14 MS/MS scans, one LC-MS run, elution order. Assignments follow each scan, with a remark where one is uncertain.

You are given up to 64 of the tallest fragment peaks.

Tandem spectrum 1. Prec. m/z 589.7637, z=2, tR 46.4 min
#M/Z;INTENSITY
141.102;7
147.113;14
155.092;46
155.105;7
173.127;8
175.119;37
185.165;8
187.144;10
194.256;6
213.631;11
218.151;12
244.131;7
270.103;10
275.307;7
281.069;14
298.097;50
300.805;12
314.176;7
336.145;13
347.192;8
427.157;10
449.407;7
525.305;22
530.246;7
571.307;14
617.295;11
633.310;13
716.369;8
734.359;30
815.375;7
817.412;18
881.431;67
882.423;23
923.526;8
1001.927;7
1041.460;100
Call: HC[Carbamidomethyl]FTC[Carbamidomethyl]ALNR (confidence 99%)
Modifications: carbamidomethylation on C2 and carbamidomethylation on C5
Molecular formula: C48H75N17O14S2
Protein's organism: Rattus norvegicus
Fragment assignments:
- y1+, 175.119
- y5+, 633.310
- y6+, 734.359
- y7+, 881.431
- y8+, 1041.460
- b2+, 298.097
- b3-H2O+, 427.157
- a2+, 270.103

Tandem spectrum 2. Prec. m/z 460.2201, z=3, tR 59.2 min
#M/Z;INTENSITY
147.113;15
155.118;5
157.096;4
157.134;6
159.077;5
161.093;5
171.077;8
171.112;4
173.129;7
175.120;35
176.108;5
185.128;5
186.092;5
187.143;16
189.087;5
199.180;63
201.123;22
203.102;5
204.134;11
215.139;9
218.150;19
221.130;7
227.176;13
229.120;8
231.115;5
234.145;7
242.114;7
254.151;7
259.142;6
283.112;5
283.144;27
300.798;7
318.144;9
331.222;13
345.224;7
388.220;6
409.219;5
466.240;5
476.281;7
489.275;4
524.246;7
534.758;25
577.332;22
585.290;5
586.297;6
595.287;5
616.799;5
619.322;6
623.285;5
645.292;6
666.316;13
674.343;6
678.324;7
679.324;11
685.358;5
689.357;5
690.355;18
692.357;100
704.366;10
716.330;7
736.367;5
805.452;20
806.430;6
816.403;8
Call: FYSTFATDDRR (confidence 55%); other (confidence 45%)
Fragment assignments:
- y1+, 175.120
- y2+, 331.222
- y9++, 534.758
- y5-NH3+, 645.292
- y6-NH3+, 716.330
- a2+, 283.144

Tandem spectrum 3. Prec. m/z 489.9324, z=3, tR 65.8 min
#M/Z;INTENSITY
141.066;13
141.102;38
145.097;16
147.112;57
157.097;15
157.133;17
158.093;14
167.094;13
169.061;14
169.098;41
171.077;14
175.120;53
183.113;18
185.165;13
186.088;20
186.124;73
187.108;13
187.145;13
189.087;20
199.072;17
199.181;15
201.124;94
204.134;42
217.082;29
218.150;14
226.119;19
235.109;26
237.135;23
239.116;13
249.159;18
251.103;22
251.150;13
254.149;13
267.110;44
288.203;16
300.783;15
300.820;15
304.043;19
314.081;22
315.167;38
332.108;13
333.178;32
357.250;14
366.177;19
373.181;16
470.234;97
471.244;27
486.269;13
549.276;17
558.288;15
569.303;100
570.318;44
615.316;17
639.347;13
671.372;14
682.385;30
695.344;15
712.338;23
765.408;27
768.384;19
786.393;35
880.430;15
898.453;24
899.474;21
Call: DIK[Carbamidomethyl]GVSEIVHEGK (confidence 55%); [Carbamidomethyl]-DIKGVSEIVHEGK (confidence 10%); other (confidence 35%)
The peaks do not settle the modification site.
Fragment assignments, assuming the first:
- y1+, 147.112
- y2+, 204.134
- y3+, 333.178
- y3++, 167.094
- y4+, 470.234
- y5+, 569.303
- y6+, 682.385
- y8+, 898.453
- b5+, 570.318
- b7+, 786.393
- b8+, 899.474
- y2-H2O+, 186.124
- y2-NH3+, 187.108
- y3-H2O+, 315.167
- b6-H2O+, 639.347
- b7-H2O+, 768.384
- a2+, 201.124
- internal-GV, 157.097
- internal-SE-CO, 189.087
- internal-SE-H2O, 199.072
- internal-SE, 217.082
- internal-VH, 237.135
- internal-HE, 267.110
- internal-VHE, 366.177

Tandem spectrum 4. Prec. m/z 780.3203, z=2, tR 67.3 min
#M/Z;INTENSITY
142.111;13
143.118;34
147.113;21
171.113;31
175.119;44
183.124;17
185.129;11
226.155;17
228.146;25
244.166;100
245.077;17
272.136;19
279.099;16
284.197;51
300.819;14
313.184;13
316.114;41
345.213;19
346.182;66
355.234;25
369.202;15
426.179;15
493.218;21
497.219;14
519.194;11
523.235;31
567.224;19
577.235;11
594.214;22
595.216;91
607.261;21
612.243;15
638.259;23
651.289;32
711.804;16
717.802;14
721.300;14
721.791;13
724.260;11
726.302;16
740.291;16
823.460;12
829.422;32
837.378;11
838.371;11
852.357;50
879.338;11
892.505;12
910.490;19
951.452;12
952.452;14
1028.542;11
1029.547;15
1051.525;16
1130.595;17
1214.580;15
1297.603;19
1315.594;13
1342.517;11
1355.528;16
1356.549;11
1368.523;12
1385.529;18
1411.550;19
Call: GILAADESVGTM[Oxidation]GNR + an iron(III) ion in place of three protons (+52.911 Da) (site open) (confidence 90%)
Protein's organism: Rattus norvegicus
Fragment assignments:
- y1+, 175.119
- y3+, 346.182
- y4+, 493.218
- y6+, 651.289
- y8+, 837.378
- b2+, 171.113
- b3+, 284.197
- b4+, 355.234
- b6+, 594.214
- b14+, 1385.529
- y2-NH3+, 272.136
- y5-NH3+, 577.235
- a2+, 143.118

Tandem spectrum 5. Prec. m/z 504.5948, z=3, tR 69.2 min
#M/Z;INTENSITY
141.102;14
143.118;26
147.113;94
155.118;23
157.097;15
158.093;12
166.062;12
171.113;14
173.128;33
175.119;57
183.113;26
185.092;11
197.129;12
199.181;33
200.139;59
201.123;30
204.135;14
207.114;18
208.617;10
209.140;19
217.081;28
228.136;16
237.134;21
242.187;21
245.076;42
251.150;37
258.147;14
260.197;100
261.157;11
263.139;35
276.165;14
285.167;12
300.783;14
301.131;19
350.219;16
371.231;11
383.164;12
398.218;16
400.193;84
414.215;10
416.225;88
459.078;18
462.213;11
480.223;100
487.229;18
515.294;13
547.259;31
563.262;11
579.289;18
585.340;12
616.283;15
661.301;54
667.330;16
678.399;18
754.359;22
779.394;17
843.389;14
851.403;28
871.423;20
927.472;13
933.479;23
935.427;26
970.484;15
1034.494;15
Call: NLLHVTD[Dehydrated]TGVGM[Oxidation]TR (confidence 55%); NLLHVTDT[Dehydrated]GVGM[Oxidation]TR (confidence 30%); NLLHVT[Dehydrated]DTGVGM[Oxidation]TR (confidence 5%)
The peaks do not settle the modification site.
Protein's organism: Rattus norvegicus
Fragment assignments, assuming the first:
- y1+, 175.119
- y2+, 276.165
- y4+, 480.223
- y5+, 579.289
- y9+, 935.427
- y10+, 1034.494
- b2+, 228.136
- b6+, 678.399
- b9+, 933.479
- y1-NH3+, 158.093
- y4-CH4SO+, 416.225
- y4-H2O+, 462.213
- y5-CH4SO+, 515.294
- y9-CH4SO+, 871.423
- a2+, 200.139
- internal-TGV, 258.147
- internal-LHV, 350.219

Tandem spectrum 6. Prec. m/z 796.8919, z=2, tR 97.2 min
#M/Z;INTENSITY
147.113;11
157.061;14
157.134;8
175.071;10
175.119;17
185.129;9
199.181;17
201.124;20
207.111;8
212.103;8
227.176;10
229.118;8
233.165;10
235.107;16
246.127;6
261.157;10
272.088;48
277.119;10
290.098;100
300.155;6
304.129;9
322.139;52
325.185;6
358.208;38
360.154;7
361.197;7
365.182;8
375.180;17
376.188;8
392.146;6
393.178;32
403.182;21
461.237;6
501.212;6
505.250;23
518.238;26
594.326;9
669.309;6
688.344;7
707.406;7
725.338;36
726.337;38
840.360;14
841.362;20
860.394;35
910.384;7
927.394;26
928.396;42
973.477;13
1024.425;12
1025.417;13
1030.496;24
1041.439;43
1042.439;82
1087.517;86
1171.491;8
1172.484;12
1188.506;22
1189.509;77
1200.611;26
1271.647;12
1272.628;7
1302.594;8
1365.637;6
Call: SAYALGGLGS[Formyl]GIC[Carbamidomethyl]PNK (confidence 85%); other (confidence 15%)
Modifications: formylation on S10 and carbamidomethylation on C13
Molecular formula: C68H109N19O23S
Protein's organism: Rattus norvegicus
Fragment assignments:
- y1+, 147.113
- y2+, 261.157
- y3+, 358.208
- y4+, 518.238
- y6+, 688.344
- y8+, 860.394
- y9+, 973.477
- y10+, 1030.496
- y11+, 1087.517
- y12+, 1200.611
- y13+, 1271.647
- b3+, 322.139
- b4+, 393.178
- y4-NH3+, 501.212
- b3-H2O+, 304.129
- a4+, 365.182

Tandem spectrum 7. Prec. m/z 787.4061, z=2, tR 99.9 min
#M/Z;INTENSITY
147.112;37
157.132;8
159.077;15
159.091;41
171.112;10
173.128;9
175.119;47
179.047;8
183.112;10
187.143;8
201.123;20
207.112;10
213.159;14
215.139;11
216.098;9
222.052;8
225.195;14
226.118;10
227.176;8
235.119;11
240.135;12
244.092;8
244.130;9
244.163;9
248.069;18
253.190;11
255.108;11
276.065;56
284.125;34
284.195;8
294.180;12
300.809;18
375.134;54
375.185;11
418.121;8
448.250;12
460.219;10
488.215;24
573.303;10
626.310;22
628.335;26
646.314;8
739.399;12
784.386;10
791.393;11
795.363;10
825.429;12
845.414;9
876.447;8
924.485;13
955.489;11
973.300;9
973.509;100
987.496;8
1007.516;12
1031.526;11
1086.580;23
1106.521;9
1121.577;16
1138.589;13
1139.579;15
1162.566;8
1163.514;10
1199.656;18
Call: N[Deamidated]C[Carbamidomethyl]VILPHIGSATYK (confidence 99%)
Modifications: deamidation on N1 and carbamidomethylation on C2
Molecular formula: C70H112N18O21S
Protein's organism: Rattus norvegicus
Fragment assignments:
- y1+, 147.112
- y6+, 626.310
- y7+, 739.399
- y8+, 876.447
- y9+, 973.509
- y10+, 1086.580
- y11+, 1199.656
- b2+, 276.065
- b3+, 375.134
- b4+, 488.215
- y9-H2O+, 955.489
- b9-H2O+, 987.496
- b11-H2O++, 573.303
- a2+, 248.069
- a4+, 460.219
- internal-GSA, 216.098

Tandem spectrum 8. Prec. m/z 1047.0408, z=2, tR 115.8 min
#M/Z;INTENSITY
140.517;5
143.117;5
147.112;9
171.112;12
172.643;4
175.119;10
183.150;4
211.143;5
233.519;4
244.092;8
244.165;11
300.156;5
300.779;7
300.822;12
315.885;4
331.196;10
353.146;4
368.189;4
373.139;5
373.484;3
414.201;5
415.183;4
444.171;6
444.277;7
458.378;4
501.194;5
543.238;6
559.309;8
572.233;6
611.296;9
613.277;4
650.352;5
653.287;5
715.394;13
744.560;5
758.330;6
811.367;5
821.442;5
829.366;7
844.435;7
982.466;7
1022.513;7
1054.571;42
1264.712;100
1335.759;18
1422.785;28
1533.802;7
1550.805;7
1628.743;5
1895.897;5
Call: VAEN[Deamidated]GAQSAPLPLEGVDISPK (confidence 98%)
Modifications: deamidation on N4
Molecular formula: C91H149N23O33
Protein's organism: Rattus norvegicus
Fragment assignments:
- y1+, 147.112
- y2+, 244.165
- y3+, 331.196
- y4+, 444.277
- y5+, 559.309
- y7+, 715.394
- y8+, 844.435
- y10+, 1054.571
- y12+, 1264.712
- y13+, 1335.759
- y14+, 1422.785
- b2+, 171.112
- b3+, 300.156
- b4+, 415.183
- b6+, 543.238
- b8+, 758.330
- b9+, 829.366
- y15-NH3+, 1533.802
- b7-H2O+, 653.287
- b9-H2O+, 811.367
- a2+, 143.117
- internal-PL-CO, 183.150
- internal-PL, 211.143
- internal-N[Deamidated]GA, 244.092

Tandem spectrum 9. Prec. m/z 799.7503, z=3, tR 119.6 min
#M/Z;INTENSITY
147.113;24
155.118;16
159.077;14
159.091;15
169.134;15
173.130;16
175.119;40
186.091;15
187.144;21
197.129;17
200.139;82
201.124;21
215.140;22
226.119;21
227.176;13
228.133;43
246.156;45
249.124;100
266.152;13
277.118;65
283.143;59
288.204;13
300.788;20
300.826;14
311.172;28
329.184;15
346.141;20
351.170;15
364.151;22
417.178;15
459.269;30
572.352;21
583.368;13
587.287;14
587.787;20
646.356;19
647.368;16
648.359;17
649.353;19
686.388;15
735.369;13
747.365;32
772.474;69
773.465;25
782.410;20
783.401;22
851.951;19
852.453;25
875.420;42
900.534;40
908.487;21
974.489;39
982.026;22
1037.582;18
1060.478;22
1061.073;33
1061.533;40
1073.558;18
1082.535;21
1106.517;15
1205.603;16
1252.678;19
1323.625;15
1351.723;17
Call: FESAFLS[Formyl]HVVSQHQSLLGNIR (confidence 80%); other (confidence 20%)
Fragment assignments:
- y1+, 175.119
- y2+, 288.204
- y4+, 459.269
- y5+, 572.352
- y7+, 772.474
- y8+, 900.534
- y9+, 1037.582
- y11+, 1252.678
- y12+, 1351.723
- y15++, 851.951
- y16++, 908.487
- y17++, 982.026
- y19++, 1061.073
- b2+, 277.118
- b3+, 364.151
- b3-H2O+, 346.141
- b4-H2O+, 417.178
- a2+, 249.124
- internal-QSL-H2O, 311.172
- internal-QSL, 329.184
- y15++ M+1, 852.453

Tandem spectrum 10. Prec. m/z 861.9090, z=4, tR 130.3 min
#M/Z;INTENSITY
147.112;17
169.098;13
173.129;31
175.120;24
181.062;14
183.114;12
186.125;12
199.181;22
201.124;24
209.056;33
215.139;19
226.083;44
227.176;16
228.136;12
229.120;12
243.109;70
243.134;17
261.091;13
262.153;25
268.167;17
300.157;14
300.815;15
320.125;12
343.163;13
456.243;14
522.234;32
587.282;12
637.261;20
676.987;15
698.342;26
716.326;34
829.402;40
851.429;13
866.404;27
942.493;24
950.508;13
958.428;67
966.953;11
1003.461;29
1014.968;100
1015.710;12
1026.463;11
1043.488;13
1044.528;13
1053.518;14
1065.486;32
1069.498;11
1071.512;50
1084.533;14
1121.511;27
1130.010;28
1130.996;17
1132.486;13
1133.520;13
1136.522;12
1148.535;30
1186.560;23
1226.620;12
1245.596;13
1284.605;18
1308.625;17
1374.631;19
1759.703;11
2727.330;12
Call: NQPGSTLMEILETPATEQQELEHTKDMESR as its M+2 isotope (confidence 99%)
Modifications: none
Molecular formula: C142H232N40O55S2
Protein's organism: Rattus norvegicus
Fragment assignments:
- y1+, 175.120
- y2+, 262.153
- y4+, 522.234
- y5+, 637.261
- y7+, 866.404
- y8+, 1003.461
- y9+, 1132.486
- y10+, 1245.596
- y11+, 1374.631
- y17++, 1014.968
- y17+++, 676.987
- y18++, 1065.486
- y19++, 1130.010
- y20++, 1186.560
- b2+, 243.109
- b7+, 698.342
- b8+, 829.402
- b9+, 958.428
- b10+, 1071.512
- y19-NH3++, 1121.511
- b2-NH3+, 226.083
- b10-H2O+, 1053.518
- internal-PA, 169.098
- internal-IL-CO, 199.181
- internal-TL, 215.139
- internal-IL, 227.176
- internal-EI, 243.134
- internal-ME, 261.091
- internal-PGST, 343.163
- internal-PGSTL, 456.243
- internal-PGSTLM, 587.282

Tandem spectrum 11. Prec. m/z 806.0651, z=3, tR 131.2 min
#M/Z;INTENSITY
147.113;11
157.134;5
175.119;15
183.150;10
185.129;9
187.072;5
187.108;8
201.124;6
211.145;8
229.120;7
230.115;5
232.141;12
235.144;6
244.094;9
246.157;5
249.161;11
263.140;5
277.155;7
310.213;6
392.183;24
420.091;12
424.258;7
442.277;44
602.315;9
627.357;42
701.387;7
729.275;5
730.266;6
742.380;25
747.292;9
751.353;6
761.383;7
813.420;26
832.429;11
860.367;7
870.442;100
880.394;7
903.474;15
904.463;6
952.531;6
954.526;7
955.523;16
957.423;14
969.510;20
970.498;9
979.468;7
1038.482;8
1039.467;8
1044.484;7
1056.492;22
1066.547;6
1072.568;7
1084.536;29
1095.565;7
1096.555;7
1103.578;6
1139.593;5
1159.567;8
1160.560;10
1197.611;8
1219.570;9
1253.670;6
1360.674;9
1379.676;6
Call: GAN[Deamidated]SSSQNPLVYLDVGADGQPLGR (confidence 80%); GANSSSQN[Deamidated]PLVYLDVGADGQPLGR (confidence 10%)
The peaks do not settle the modification site.
Protein's organism: Rattus norvegicus
Fragment assignments, assuming the first:
- y1+, 175.119
- y2+, 232.141
- y4+, 442.277
- y6+, 627.357
- y7+, 742.380
- y8+, 813.420
- y9+, 870.442
- y10+, 969.510
- y11+, 1084.536
- y12+, 1197.611
- y13+, 1360.674
- b3+, 244.094
- b8+, 747.292
- b10+, 957.423
- b11+, 1056.492
- b12+, 1219.570
- y5-NH3++, 277.155
- b8-H2O+, 729.275
- b8-NH3+, 730.266
- b11-H2O+, 1038.482
- b11-NH3+, 1039.467
- internal-PL-CO, 183.150
- internal-AN[Deamidated], 187.072
- internal-LD-CO, 201.124
- internal-PL, 211.145
- internal-LD, 229.120
- internal-VY-CO, 235.144
- internal-VY, 263.140
- internal-PLV, 310.213
- internal-YLD, 392.183
- internal-NPLV, 424.258
- internal-PLVYLD, 701.387

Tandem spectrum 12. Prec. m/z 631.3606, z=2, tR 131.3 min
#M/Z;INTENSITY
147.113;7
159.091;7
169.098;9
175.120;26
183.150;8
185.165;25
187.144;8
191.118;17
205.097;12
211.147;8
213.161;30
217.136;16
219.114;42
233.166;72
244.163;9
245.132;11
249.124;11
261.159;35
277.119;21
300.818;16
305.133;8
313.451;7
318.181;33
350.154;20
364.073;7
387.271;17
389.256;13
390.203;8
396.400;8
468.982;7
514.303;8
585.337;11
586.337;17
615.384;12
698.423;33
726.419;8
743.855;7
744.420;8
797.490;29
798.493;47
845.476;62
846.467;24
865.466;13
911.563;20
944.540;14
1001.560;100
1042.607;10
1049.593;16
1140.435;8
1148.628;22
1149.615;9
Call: IFGVTT[Formyl]LDIVR (confidence 85%); other (confidence 15%)
Modifications: formylation on T6
Molecular formula: C58H96N14O17
Fragment assignments:
- y1+, 175.120
- y3+, 387.271
- y5+, 615.384
- y6+, 744.420
- y7+, 845.476
- y8+, 944.540
- y9+, 1001.560
- y10+, 1148.628
- b2+, 261.159
- b3+, 318.181
- y6-H2O+, 726.419
- a2+, 233.166
- internal-IV-CO, 185.165
- internal-FG, 205.097
- internal-IV, 213.161

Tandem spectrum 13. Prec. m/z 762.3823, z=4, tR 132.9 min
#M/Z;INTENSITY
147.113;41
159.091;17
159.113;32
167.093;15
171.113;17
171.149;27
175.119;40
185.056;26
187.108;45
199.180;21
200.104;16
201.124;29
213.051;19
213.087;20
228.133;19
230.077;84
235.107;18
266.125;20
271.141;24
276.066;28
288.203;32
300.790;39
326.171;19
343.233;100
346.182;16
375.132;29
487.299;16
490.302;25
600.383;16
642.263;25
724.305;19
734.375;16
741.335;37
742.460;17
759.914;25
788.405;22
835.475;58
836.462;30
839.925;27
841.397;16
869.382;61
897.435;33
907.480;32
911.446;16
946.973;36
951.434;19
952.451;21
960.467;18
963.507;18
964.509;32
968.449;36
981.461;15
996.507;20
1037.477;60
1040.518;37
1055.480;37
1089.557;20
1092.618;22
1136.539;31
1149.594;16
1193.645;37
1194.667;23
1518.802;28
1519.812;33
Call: DNFAH[Carbamidomethyl]VQVSVVDC[Carbamidomethyl]PDLTKEPFTFPVK (confidence 70%); other (confidence 30%)
Fragment assignments:
- y1+, 147.113
- y3+, 343.233
- y4+, 490.302
- y7+, 835.475
- y8+, 964.509
- y9+, 1092.618
- y10+, 1193.645
- y13+, 1518.802
- y13++, 759.914
- y14++, 839.925
- y15++, 897.435
- y16++, 946.973
- y17++, 996.507
- y19++, 1089.557
- b2+, 230.077
- b5+, 642.263
- b6+, 741.335
- b7+, 869.382
- b8+, 968.449
- b9+, 1055.480
- b2-NH3+, 213.051
- b6-NH3+, 724.305
- b8-NH3+, 951.434
- b9-H2O+, 1037.477
- b10-H2O+, 1136.539
- a7+, 841.397
- internal-VS-CO, 159.113
- internal-VS, 187.108
- internal-PD, 213.087
- internal-VQ, 228.133
- internal-AH[Carbamidomethyl], 266.125
- internal-DC[Carbamidomethyl], 276.066
- internal-PDL, 326.171
- internal-VDC[Carbamidomethyl], 375.132
- y13+ M+1, 1519.812

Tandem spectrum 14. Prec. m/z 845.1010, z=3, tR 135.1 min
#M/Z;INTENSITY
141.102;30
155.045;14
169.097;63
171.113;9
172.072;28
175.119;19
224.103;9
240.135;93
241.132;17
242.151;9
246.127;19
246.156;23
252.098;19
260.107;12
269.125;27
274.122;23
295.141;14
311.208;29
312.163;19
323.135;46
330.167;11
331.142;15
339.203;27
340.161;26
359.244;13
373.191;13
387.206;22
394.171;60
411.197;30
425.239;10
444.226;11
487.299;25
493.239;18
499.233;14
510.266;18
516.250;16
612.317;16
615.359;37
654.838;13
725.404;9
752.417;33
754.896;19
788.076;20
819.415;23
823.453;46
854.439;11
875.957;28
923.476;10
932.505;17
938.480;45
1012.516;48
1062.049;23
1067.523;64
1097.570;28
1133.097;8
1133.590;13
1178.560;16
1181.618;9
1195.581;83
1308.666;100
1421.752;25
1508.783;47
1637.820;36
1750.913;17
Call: GNPAAVC[Carbamidomethyl]LLESILQEDAHQQIAR (confidence 99%)
Modifications: carbamidomethylation on C7
Molecular formula: C107H177N33O36S
Fragment assignments:
- y1+, 175.119
- y2+, 246.156
- y3+, 359.244
- y4+, 487.299
- y5+, 615.359
- y6+, 752.417
- y7+, 823.453
- y8+, 938.480
- y9+, 1067.523
- y10+, 1195.581
- y11+, 1308.666
- y11++, 654.838
- y12+, 1421.752
- y13+, 1508.783
- y13++, 754.896
- y14+, 1637.820
- y14++, 819.415
- y15+, 1750.913
- y15++, 875.957
- y16++, 932.505
- y17++, 1012.516
- y18++, 1062.049
- y19++, 1097.570
- y20++, 1133.097
- y21++, 1181.618
- y21+++, 788.076
- b2+, 172.072
- b3+, 269.125
- b4+, 340.161
- b5+, 411.197
- b6+, 510.266
- y10-NH3+, 1178.560
- b2-NH3+, 155.045
- b3-NH3+, 252.098
- b4-NH3+, 323.135
- b5-NH3+, 394.171
- b6-NH3+, 493.239
- a3+, 241.132
- internal-PA-CO, 141.102
- internal-PA, 169.097
- internal-AV, 171.113
- internal-PAA, 240.135
- internal-LQ, 242.151
- internal-C[Carbamidomethyl]L-CO, 246.127
- internal-VC[Carbamidomethyl], 260.107
- internal-C[Carbamidomethyl]L, 274.122
- internal-LES, 330.167
- internal-AVC[Carbamidomethyl], 331.142
- internal-PAAV, 339.203
- internal-VC[Carbamidomethyl]L, 373.191
- internal-C[Carbamidomethyl]LL, 387.206
- internal-AVC[Carbamidomethyl]L, 444.226
- internal-PAAVC[Carbamidomethyl], 499.233
- internal-C[Carbamidomethyl]LLE, 516.250
- internal-PAAVC[Carbamidomethyl]L, 612.317
- y20++ M+1, 1133.590

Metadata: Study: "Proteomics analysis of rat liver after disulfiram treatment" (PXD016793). The material is from Rattus norvegicus. Liver homogenized in sodium deoxycholate buffer, reduced/alkylated (TCEP, chloroacetamide), trypsin digested, SDB-RPS StageTip cleanup; nanoLC C18 120 min gradient, Q Exactive HF-X DDA top20 HCD positive mode; MaxQuant LFQ. The sample: strain: Sprague-Dawley; material: liver; treatment: none (standard diet alone); dose: 0 mg/kg body weight; medium: standard diet; time: 12 weeks. Proteolysis was carried out with trypsin. Peptides were fragmented with HCD.